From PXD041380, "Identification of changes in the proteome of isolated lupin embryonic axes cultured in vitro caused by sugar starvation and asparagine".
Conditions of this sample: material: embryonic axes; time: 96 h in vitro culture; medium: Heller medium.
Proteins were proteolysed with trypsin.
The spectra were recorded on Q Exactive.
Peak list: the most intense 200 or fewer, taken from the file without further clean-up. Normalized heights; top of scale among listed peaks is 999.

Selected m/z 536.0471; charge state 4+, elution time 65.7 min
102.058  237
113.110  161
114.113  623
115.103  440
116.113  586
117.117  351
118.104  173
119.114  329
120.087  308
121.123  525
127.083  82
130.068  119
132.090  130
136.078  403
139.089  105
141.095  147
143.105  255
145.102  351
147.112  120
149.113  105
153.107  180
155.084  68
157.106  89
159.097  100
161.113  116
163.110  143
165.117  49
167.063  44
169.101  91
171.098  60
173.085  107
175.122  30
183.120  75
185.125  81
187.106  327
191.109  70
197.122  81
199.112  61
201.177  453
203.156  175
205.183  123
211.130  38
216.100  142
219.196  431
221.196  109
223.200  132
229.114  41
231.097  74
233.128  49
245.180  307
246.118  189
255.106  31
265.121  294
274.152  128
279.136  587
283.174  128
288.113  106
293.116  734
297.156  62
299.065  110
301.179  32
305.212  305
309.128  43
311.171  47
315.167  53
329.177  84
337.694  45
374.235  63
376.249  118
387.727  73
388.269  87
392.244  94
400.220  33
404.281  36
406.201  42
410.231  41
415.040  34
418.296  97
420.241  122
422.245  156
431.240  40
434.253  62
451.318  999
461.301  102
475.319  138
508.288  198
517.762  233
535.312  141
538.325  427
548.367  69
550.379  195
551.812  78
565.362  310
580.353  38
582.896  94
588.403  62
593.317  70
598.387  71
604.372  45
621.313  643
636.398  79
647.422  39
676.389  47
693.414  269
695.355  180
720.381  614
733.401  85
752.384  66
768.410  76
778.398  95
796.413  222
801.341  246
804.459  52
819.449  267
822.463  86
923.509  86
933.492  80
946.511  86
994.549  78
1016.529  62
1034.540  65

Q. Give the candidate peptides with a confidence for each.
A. [iTRAQ8plex]-SGN[Deamidated]GVVNTLATEGANK[iTRAQ8plex] [fairly high, 95%]

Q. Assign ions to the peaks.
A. 113.110 reporter; 114.113 reporter; 115.103 reporter; 116.113 reporter; 117.117 reporter; 118.104 reporter; 119.114 reporter; 297.156 internal VNT-H2O; 305.212 intact tag; 315.167 internal VNT; 392.244 b1; 400.220 internal NTLA; 451.318 y1; 565.362 y2; 593.317 a4; 621.313 b4; 636.398 y3; 676.389 y4-NH3; 693.414 y4; 720.381 b5; 819.449 b6; 822.463 y5; 923.509 y6; 933.492 b7; 994.549 y7; 1016.529 b8-H2O; 1034.540 b8

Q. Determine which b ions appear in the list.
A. b1, b4, b5, b6, b7 and b8.

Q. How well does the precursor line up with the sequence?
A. The theoretical m/z is 536.0469, which gives an error of +0.4 ppm.

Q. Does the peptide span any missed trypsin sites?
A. There are none.